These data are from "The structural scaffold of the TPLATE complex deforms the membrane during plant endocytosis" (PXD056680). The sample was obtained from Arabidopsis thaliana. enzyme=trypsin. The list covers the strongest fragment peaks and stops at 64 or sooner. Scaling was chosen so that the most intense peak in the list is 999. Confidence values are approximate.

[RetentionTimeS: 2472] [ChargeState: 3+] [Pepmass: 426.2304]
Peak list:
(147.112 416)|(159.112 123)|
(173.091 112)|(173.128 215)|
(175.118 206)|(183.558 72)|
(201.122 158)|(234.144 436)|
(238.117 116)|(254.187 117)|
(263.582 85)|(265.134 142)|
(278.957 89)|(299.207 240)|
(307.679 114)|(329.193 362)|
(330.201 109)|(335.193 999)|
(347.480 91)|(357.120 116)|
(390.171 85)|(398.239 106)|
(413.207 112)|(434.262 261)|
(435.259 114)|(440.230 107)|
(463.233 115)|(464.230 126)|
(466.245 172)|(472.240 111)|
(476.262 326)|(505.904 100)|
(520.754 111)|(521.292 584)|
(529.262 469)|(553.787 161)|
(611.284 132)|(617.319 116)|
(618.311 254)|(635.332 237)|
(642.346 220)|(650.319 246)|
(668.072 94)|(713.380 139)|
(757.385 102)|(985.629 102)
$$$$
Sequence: (+57.02)-IKDDLNSVTSK (fairly high, 85%); else something unlisted (very low, 15%)
Mods: carbamidomethylation on the N-terminus; Chemical formula: C53H93N15O21; Intensity explained: 58%; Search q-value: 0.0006; Observed mass: 1275.669 Da; Order not fixed by the main ion series: none
Fragment matches:
147.11 y1
173.13 int. VT-CO
201.12 int. VT
234.14 y2
265.13 b4²⁺
299.21 b2
335.19 y3
413.21 b7-H2O²⁺
434.26 y4
463.23 b8-NH3²⁺
472.24 int. KDDL
521.29 y5
529.26 b4
553.79 y10²⁺
617.32 y6-H2O
618.31 y6-NH3
635.33 y6
642.35 b5